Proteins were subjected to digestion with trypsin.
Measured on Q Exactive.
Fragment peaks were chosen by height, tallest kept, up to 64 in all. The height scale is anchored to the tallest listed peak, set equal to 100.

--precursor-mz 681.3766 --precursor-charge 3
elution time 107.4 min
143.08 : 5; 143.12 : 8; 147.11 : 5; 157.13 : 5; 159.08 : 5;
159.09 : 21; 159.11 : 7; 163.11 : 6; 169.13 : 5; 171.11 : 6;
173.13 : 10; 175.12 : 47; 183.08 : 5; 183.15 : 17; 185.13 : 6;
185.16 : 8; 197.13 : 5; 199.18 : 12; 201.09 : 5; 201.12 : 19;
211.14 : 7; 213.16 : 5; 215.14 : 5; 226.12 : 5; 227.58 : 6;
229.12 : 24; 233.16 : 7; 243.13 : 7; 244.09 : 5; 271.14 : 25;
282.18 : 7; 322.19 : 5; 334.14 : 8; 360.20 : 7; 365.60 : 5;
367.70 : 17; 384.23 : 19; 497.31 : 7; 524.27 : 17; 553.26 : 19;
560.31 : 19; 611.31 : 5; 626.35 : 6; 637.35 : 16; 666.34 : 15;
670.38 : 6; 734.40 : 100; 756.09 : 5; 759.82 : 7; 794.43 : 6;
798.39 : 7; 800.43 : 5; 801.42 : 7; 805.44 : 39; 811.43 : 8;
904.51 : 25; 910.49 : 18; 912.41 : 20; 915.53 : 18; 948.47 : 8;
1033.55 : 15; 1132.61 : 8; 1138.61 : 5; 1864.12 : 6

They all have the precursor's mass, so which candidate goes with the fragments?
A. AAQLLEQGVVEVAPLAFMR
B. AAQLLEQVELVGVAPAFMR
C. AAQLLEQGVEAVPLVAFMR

AAQLLEQGVVEVAPLAFMR, labeled A.

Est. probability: 99%
Peaks accounted for:
143.08	b2
143.12	int. VA-CO
157.13	int. LA-CO
171.11	int. VA
175.12	y1
183.15	int. PL-CO
185.13	int. LA
201.12	int. VE-CO
211.14	int. PL
215.14	int. LE-CO
229.12	int. VE
243.13	int. LE
271.14	b3
282.18	int. APL
367.70	y6 2+
384.23	b4
497.31	b5
524.27	y4
626.35	b6
637.35	y5
734.40	y6
805.44	y7
811.43	b8
904.51	y8
910.49	b9
1033.55	y9
1132.61	y10
1138.61	b11